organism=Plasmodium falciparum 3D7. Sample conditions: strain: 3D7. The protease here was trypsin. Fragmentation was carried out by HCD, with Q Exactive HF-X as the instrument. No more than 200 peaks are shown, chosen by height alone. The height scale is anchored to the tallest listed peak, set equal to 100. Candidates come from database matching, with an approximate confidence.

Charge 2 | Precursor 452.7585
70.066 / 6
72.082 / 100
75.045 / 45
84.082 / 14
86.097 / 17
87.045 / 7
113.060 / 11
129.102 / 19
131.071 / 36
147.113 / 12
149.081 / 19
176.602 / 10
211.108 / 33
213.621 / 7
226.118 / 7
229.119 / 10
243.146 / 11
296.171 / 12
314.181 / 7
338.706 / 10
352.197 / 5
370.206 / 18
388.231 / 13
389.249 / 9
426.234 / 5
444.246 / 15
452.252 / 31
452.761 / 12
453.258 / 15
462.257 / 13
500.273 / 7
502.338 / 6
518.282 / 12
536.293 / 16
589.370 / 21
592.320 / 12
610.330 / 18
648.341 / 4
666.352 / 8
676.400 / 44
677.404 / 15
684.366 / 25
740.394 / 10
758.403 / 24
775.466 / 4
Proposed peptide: [Acetyl]-SVSSINKK
Confidence: very high, 99%
Mods: acetylation on the N-terminus | Elemental formula: C38H69N11O14 | Precursor error: -0.1 ppm | Matched intensity: 53% | Bond coverage: 6 of 7 | Taxon: Plasmodium falciparum | Stretches of unproven order: N6-K7
What each peak is:
72.08,imm(V)
84.08,imm(K-NH3)
86.10,imm(L/I)
129.10,y1-H2O
147.11,y1
211.11,b2-H2O
229.12,b2
243.15,internal-NK
338.71,y6++
388.23,y7++
389.25,y3
444.25,precursor-NH3++
452.76,precursor++
502.34,y4
589.37,y5
676.40,y6
677.40,y6 13C
740.39,b7-H2O
758.40,b7
775.47,y7